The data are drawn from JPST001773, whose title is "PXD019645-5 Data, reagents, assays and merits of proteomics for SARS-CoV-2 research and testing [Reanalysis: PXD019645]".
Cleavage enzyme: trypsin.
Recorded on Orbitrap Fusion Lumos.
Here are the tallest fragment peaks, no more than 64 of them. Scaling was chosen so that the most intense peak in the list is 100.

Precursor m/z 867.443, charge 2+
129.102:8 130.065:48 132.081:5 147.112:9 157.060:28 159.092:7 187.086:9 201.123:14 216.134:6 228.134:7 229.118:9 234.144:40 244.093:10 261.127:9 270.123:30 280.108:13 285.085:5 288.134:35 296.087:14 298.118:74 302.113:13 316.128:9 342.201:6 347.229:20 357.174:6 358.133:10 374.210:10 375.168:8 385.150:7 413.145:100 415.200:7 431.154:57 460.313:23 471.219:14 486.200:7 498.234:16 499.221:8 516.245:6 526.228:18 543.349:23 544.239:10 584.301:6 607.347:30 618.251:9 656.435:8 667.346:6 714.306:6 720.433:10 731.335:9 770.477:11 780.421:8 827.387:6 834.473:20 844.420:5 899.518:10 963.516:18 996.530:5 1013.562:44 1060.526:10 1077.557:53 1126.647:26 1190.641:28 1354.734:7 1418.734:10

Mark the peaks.
129.102: y1-H2O
147.112: y1
159.092: imm. W
201.123: int. LS
216.134: y2-H2O
228.134: int. LN
229.118: int. DL
234.144: y2
244.093: int. NE
261.127: int. IM[+15.9949]
288.134: a2
298.118: b2-H2O
302.113: int. WD
316.128: b2
342.201: int. DLL
347.229: y3
357.174: int. LNE
358.133: int. NEN
374.210: int. IM[+15.9949]L
375.168: int. NIM[+15.9949]
413.145: b3-H2O
415.200: int. WDL
431.154: b3
460.313: y4
471.219: int. LNEN
516.245: a4
526.228: b4-H2O
543.349: y5-CH4SO
544.239: b4
607.347: y5
656.435: y6-CH4SO
720.433: y6
770.477: y7-CH4SO
834.473: y7
899.518: y8-CH4SO
963.516: y8
1013.562: y9-CH4SO
1060.526: y9-NH3
1077.557: y9
1126.647: y10-CH4SO
1190.641: y10

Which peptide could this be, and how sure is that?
{"EWDLLNENIM[+15.9949]LLSK": 0.99}

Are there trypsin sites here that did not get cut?
No, none.

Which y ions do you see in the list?
y1, y2, y3, y4, y5, y6, y7, y8, y9 and y10.

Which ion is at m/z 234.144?
mz=234.144; ion=y2; description=the last 2 residues (SK), charge 1+

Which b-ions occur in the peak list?
b2, b3 and b4.